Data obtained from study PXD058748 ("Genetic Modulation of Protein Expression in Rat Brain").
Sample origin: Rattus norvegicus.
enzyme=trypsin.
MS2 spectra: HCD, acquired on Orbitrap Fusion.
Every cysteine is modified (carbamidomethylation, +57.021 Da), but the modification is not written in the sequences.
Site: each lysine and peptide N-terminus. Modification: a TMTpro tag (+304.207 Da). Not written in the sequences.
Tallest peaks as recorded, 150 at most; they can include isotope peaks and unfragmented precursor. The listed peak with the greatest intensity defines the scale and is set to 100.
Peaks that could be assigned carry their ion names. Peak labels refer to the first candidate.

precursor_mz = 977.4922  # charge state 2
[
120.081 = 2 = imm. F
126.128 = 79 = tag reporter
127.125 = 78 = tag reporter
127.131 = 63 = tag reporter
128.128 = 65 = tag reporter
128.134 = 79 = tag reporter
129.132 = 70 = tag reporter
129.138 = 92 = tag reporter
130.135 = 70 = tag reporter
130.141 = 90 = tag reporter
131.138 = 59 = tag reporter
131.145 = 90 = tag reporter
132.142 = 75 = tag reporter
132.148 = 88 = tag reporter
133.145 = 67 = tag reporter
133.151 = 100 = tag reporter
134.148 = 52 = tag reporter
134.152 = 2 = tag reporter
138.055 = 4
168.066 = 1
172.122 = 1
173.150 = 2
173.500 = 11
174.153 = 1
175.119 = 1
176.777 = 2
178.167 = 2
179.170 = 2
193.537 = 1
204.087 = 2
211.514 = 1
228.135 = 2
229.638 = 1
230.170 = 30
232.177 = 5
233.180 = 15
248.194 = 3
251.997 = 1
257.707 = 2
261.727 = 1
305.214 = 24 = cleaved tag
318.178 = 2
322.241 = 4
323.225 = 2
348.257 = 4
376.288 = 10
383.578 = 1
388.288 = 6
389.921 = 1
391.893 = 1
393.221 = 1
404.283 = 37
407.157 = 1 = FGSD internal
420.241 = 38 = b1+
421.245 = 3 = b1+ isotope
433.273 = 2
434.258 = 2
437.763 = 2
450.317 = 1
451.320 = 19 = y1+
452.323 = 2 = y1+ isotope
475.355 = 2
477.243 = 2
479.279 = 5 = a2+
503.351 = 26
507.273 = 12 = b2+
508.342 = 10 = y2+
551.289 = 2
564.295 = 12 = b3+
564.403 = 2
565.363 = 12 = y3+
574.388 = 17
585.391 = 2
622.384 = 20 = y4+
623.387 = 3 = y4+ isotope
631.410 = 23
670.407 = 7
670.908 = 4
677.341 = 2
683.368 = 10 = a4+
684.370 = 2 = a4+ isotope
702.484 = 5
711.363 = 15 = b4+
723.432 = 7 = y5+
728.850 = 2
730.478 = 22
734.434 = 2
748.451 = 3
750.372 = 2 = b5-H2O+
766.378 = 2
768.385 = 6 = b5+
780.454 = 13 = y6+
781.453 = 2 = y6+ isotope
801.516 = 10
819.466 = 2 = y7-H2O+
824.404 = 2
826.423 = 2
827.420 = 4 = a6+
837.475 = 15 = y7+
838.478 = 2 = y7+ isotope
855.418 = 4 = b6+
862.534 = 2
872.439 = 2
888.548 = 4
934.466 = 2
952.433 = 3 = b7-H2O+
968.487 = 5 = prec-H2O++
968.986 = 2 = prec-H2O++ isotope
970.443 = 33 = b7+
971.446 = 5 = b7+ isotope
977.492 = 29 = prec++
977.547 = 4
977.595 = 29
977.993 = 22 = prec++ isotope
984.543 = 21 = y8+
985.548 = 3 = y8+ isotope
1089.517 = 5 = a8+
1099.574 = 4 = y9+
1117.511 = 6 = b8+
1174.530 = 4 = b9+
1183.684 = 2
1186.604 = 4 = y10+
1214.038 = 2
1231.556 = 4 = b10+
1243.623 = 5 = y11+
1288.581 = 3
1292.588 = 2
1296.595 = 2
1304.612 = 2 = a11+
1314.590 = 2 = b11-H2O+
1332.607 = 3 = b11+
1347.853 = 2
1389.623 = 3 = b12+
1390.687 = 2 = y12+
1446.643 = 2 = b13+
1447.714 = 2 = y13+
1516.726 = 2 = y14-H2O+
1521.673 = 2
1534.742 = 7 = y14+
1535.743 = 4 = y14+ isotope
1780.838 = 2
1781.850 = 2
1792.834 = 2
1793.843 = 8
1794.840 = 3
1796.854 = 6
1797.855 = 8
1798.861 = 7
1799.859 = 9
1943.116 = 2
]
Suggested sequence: DSGFGSDFGGTGGGK
How sure: 99%
Mods: only the fixed ones; Theoretical neutral mass: 1952.9725 Da; Bonds covered: 14 of 14; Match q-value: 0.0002; Precursor neutral mass: 1952.970 Da